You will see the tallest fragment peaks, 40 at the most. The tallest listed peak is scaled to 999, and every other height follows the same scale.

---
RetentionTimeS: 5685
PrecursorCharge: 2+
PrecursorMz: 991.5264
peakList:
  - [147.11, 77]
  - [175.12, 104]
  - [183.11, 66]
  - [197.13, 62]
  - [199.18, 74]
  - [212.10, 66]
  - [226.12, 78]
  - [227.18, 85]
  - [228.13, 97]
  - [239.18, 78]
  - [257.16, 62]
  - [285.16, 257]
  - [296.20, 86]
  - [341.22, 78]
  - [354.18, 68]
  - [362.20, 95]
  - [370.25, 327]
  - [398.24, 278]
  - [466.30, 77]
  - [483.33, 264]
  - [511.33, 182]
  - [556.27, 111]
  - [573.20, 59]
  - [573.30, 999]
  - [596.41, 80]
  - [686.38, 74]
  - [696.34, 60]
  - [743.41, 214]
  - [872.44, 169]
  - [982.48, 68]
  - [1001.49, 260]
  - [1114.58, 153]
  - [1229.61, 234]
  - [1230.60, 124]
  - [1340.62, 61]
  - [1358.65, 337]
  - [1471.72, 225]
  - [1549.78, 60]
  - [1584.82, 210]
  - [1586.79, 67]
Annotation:
147.11	y1
362.20	y3
573.30	y5
686.38	y6
743.41	y7
872.44	y8
1001.49	y9
1114.58	y10
1229.61	y11
1358.65	y12
1471.72	y13
1584.82	y14
228.13	b3
285.16	b4
398.24	b5
511.33	b6
257.16	y2-H2O
556.27	y5-NH3
1340.62	y12-H2O
370.25	a5
483.33	a6
199.18	IL-CO internal
212.10	PN internal
227.18	IL internal
341.22	LGGI internal
Candidate: GLGGILLEDIEEGLPNSQK
Match confidence: 99%
Modifications: none
Theoretical neutral mass: 1981.0368 Da
Explained intensity: 81%
Bond coverage: 14 of 18
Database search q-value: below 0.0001
Protein: General transcription factor IIE subunit 2 (Gtf2e2, Q9D902)
Protein's organism: Mus musculus
Precursor neutral mass: 1981.038 Da

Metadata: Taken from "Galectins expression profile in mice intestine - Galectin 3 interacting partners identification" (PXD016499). In terms of species, the sample is from Mus musculus. Sample details: strain: C57BL/6; material: jejunum enterocytes. Cleaved with trypsin. Spectra were acquired by HCD fragmentation.